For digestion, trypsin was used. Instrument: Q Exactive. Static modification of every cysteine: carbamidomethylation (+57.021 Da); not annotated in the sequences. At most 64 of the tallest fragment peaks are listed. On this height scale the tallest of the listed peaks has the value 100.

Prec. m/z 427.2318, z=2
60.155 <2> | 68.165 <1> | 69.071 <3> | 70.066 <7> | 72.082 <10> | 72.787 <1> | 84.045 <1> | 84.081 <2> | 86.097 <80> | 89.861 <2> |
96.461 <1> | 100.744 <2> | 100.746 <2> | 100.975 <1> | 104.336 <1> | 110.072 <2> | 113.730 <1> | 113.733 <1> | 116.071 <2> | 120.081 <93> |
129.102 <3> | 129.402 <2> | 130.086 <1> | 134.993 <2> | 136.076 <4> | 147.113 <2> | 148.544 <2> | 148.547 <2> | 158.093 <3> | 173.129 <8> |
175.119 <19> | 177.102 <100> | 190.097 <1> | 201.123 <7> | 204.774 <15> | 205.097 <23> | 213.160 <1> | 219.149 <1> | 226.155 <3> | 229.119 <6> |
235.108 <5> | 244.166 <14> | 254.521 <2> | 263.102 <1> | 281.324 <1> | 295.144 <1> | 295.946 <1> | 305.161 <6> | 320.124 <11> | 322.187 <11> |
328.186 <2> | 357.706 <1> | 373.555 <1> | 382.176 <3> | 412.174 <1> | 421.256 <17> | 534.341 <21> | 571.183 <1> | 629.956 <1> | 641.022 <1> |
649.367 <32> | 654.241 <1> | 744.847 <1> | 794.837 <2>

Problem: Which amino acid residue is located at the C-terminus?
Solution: R = arginine.

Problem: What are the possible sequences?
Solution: GFDLVFR
Posterior probability: 0.95
Other possibilities: none

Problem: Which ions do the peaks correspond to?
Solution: imm V (72.082), imm L/I (86.097), imm F (120.081), y1-NH3 (158.093), y1 (175.119), a2 (177.102), int. DL-CO (201.123), b2 (205.097), int. LV (213.160), int. DL (229.119), int. FD-CO (235.108), int. FD (263.102), y2-NH3 (305.161), b3 (320.124), y2 (322.187), int. DLV (328.186), y3 (421.256), y4 (534.341), y5 (649.367)

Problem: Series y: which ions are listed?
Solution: y1, y2, y3, y4 and y5.

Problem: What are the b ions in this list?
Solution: b2 and b3.

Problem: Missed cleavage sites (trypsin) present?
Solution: Missed cleavages: none.

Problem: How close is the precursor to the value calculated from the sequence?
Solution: Computed m/z 427.2320, giving -0.4 ppm error.